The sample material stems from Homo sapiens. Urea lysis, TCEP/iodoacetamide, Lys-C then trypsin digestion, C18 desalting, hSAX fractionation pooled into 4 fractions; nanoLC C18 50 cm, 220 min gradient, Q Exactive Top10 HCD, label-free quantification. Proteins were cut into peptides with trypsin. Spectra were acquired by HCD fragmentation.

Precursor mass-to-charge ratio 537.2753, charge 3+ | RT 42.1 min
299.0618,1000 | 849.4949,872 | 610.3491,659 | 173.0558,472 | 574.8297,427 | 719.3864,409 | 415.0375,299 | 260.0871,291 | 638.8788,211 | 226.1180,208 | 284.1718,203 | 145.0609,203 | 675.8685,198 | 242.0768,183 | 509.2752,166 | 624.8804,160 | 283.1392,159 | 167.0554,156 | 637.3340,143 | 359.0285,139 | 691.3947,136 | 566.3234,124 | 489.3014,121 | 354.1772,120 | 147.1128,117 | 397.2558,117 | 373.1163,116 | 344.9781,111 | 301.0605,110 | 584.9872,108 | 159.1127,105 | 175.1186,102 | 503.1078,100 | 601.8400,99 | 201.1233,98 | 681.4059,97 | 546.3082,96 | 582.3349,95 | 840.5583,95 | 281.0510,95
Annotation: y1 +K = 147.1128 | y2 +H = 284.1718 | y3 +L = 397.2558 | y6 +NAV = 681.4059 | y8 +PA = 849.4949 | y9²⁺ +K = 489.3014 | y11²⁺ +GN = 574.8297 | y12²⁺ +A = 610.3491 | y13²⁺ +M = 675.8685 | y14²⁺ +S = 719.3864 | b1 +[Carbamyl]-E = 173.0558 | b2 +S = 260.0871 | y12-NH3²⁺ = 601.8400 | b2-H2O = 242.0768 | b3-H2O = 373.1163 | a1 = 145.0609 | internal-PAN = 283.1392 | internal-PANA = 354.1772
Proposed peptide: [Carbamyl]-ESMAGNKPANAVLHK
Certainty: confident
Molecular formula: C67H112N22O22S
Intensity explained: 56%
Protein: Chromodomain-helicase-DNA-binding protein 4 (CHD4, Q14839)
Residues: 1838-1852
Organism: Homo sapiens